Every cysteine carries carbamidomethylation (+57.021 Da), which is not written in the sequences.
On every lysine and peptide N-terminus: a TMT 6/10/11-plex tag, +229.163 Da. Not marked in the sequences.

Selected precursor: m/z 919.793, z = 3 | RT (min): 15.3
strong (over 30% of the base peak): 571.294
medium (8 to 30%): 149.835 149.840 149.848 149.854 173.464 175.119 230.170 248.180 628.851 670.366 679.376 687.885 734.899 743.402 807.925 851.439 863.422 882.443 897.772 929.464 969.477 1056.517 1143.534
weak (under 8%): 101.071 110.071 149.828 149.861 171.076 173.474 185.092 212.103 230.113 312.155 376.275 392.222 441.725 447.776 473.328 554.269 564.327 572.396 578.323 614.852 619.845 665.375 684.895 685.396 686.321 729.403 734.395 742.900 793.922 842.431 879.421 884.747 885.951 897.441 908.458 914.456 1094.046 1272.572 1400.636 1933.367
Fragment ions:
| m/z | ion |
|---|---|
| 175.12 | y1 +R |
| 571.29 | y5 |
| 686.32 | y6 +D |
| 882.44 | y8 +PV |
| 441.73 | y8++ |
| 969.48 | y9 +S |
| 1056.52 | y10 +S |
| 1143.53 | y11 +S |
| 1272.57 | y12 +E |
| 1400.64 | y13 +Q |
| 447.78 | b4++ |
| 578.32 | b7++ +SSS |
| 628.85 | b8++ +T |
| 679.38 | b9++ +T |
| 743.40 | b10++ +Q |
| 807.93 | b11++ +E |
| 851.44 | b12++ +S |
| 1094.05 | b17++ |
| 554.27 | y5-NH3 |
| 619.85 | b8-H2O++ |
| 670.37 | b9-H2O++ |
| 734.40 | b10-H2O++ |
| 842.43 | b12-H2O++ |
| 885.95 | b13-H2O++ |
| 929.46 | b14-H2O++ |
| 185.09 | int(SP) |
| 212.10 | int(PN) |
| 230.11 | int(TQ) |
| 312.16 | int(PVD) |
| 101.07 | immonium Q |
| 230.17 | cleaved tag |
| 734.90 | b10-H2O++ iso1 |
Match: KGSYSSSTTQESSSPVDPNNAR (0.99)
Monoisotopic mass: 2756.3619 Da; Cleavages seen: 12 of 21; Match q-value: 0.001; Protein match: Putative phosphoinositide binding protein (CTHT_0026270, G0S6H8); Residues: 234-255; Precursor neutral mass: 2756.357 Da; Order not fixed by the main ion series: K1-Y4, P15-V16, P18-A21

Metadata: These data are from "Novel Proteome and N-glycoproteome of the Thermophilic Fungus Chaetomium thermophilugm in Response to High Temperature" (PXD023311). Sample: Thermochaetoides thermophila. Recorded for this sample: strain: CGMCC 3.17990; material: mycelium; medium: CCM medium; time: 3 days growth; temperature: 30, 50 and 55 °C mixed in one TMT set; fraction: 3. Proteins were proteolysed with trypsin. Spectra were acquired by HCD fragmentation; the instrument was Q Exactive Plus.